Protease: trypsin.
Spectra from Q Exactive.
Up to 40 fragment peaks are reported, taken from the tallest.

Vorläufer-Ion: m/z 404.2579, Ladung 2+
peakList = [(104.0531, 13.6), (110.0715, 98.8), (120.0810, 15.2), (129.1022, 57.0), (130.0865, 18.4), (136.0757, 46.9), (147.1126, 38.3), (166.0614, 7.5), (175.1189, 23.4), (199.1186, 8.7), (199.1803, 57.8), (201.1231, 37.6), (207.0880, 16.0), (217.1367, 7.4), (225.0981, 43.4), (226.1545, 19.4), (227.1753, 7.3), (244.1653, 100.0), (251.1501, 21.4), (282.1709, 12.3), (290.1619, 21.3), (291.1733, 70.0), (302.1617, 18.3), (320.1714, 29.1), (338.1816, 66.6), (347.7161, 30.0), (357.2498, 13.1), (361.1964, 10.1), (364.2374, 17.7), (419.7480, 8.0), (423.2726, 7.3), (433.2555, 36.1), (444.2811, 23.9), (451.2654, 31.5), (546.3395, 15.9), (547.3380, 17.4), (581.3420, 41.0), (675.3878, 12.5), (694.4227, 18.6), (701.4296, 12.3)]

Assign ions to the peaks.
110.0715 = imm. H, 129.1022 = y1-H2O, 130.0865 = y1-NH3, 147.1126 = y1, 199.1803 = a2, 201.1231 = SI internal, 207.0880 = HS-H2O internal, 225.0981 = HS internal, 226.1545 = y2-H2O, 227.1753 = b2, 244.1653 = y2, 251.1501 = LH internal, 282.1709 = y5-H2O^2+, 291.1733 = y5^2+, 320.1714 = LHS-H2O internal, 338.1816 = LHS internal, 347.7161 = y6^2+, 357.2498 = y3, 364.2374 = b3, 423.2726 = a4, 433.2555 = b4-H2O, 444.2811 = y4, 451.2654 = b4, 546.3395 = b5-H2O, 581.3420 = y5, 694.4227 = y6

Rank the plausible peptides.
ILHSIPK
Reliability: 99%

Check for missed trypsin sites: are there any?
None were missed.

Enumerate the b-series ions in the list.
b2, b3 and b4.

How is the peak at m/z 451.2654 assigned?
The ion b4 gives the peak at m/z 451.2654; it corresponds to the first 4 residues (ILHS), charge 1+.

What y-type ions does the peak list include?
y1, y2, y3, y4, y5 and y6.